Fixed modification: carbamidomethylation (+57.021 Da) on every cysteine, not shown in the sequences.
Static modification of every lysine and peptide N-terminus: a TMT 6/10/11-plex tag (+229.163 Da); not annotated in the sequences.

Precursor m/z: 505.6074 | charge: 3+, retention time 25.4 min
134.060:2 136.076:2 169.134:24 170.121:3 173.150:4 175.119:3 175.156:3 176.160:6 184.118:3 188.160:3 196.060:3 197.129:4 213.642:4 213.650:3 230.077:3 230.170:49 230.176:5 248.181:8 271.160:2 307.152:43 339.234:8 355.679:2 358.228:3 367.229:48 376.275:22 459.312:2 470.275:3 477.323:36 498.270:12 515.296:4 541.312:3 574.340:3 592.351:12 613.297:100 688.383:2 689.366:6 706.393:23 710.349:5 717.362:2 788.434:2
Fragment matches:
y1: 376.28
y2: 477.32
y3: 592.35
y4: 706.39
b1: 367.23
b1++: 184.12
b2: 498.27
b3: 613.30
b3++: 307.15
b4: 710.35
b4++: 355.68
y2-H2O: 459.31
y3-H2O: 574.34
y4-H2O: 688.38
y4-NH3: 689.37
y5-NH3: 788.43
a1: 339.23
a2: 470.28
PV-CO internal: 169.13
PV internal: 197.13
ND internal: 230.08
tag ion: 230.17
Top candidate: HMDPVNDTK, very strong
Monoisotopic mass: 1513.7965 Da; Share of listed intensity explained: 87%; Bonds covered: 8 of 8; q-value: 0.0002; From protein: Rho GTPase-activating protein 39 (Arhgap39, P59281); Protein's organism: Mus musculus; Measured neutral mass: 1513.800 Da

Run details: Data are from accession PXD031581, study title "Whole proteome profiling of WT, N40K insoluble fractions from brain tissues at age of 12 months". The sample comes from Mus musculus. Conditions of this sample: run type: fraction series; material: hippocampus; time: 12 months of age; extract: RIPA-insoluble fraction (8 M urea, 2% SDS); tmt mix: wild type and N40K transgenic; fraction: 33. Digestion was done with trypsin. Instrument: Q Exactive HF; fragmentation: HCD.